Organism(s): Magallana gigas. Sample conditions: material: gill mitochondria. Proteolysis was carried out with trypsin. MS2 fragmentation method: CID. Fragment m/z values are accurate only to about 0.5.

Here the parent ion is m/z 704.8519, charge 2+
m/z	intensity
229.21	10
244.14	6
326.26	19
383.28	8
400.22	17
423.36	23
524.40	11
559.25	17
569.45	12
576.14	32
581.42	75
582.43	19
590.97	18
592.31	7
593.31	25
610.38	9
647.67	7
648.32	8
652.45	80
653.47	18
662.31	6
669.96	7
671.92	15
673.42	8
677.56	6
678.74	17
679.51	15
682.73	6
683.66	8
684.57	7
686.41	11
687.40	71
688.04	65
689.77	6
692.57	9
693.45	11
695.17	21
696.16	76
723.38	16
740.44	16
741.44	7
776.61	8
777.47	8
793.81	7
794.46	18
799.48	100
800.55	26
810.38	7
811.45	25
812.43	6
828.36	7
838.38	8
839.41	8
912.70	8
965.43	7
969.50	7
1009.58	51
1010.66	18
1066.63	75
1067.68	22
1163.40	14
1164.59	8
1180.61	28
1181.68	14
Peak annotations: 423.36 = y3; 524.40 = y4; 581.42 = y5; 652.45 = y6; 799.48 = y7; 912.70 = y8; 1009.58 = y9; 1066.63 = y10; 1180.61 = y11; 590.97 = y11 2+; 229.21 = b2; 400.22 = b4; 610.38 = b6; 828.36 = b8; 326.26 = b3-NH3; 383.28 = b4-NH3; 592.31 = b6-H2O; 593.31 = b6-NH3; 740.44 = b7-NH3; 810.38 = b8-H2O; 811.45 = b8-NH3; 969.50 = b10-NH3; 696.16 = parent-H2O 2+; 582.43 = y5 isotope; 653.47 = y6 isotope; 741.44 = b7-NH3 isotope; 800.55 = y7 isotope; 812.43 = b8-NH3 isotope; 1010.66 = y9 isotope; 1067.68 = y10 isotope; 1181.68 = y11 isotope
Best hit: NNNGPIFAGTFTR, very high
PTMs: none
Monoisotopic mass: 1407.6895 Da
Matched intensity: 64%
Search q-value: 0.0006
Protein: Protocadherin Fat 4 (CGI_10011029, K1QB61)
Organism: Magallana gigas
Stretches of unproven order: F11-R13